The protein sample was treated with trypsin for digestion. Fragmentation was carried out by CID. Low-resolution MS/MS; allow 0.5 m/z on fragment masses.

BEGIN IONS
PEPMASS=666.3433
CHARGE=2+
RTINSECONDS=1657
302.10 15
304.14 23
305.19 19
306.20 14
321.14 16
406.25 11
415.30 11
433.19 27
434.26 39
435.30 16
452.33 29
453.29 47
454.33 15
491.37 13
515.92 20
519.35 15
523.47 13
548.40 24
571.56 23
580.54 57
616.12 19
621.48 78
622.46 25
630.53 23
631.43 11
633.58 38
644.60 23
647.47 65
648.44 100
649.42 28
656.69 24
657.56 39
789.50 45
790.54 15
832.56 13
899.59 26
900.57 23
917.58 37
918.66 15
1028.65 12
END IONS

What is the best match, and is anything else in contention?
TAEIQKLDEER
Confidence: 99%

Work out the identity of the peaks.
mz,ion
302.10,b3
304.14,y2
415.30,b4
433.19,y3
515.92,y8^2
548.40,y4
580.54,y9^2
616.12,y10^2
657.56,parent-18^2
789.50,y6
790.54,y6 13C
899.59,b8
917.58,y7
918.66,y7 13C
1028.65,b9

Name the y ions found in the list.
y2, y3, y4, y6, y7, y8, y9 and y10.